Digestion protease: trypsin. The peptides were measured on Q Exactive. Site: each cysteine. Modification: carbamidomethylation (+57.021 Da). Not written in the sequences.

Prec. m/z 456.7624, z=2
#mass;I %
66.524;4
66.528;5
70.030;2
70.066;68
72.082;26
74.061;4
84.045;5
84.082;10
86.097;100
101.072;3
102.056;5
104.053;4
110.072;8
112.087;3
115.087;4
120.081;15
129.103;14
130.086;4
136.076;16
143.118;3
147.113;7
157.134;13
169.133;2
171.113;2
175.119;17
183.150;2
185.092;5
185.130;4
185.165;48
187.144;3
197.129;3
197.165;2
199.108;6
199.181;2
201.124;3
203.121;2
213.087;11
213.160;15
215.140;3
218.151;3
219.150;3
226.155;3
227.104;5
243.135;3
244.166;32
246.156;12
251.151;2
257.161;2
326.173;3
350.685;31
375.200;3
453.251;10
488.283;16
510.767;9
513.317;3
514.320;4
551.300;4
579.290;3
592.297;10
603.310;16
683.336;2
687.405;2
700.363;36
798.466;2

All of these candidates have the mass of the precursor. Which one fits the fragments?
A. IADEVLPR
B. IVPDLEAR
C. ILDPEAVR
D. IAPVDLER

It is B, IVPDLEAR. Matched b and y ions stand at 2 for A, 8 for B, 1 for C and 2 for D.

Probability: 0.99
Fragment matches:
70.066	immonium P
72.082	immonium V
84.045	immonium E-H2O
86.097	immonium L/I
102.056	immonium E
112.087	immonium R-NH3
169.133	int. VP-CO
175.119	y1+
185.092	int. PD-CO
185.165	a2+
197.129	int. VP
213.087	int. PD
213.160	b2+
215.140	int. LE-CO
243.135	int. LE
246.156	y2+
326.173	int. PDL
350.685	y6++
375.200	y3+
488.283	y4+
603.310	y5+
683.336	y6-NH3+
700.363	y6+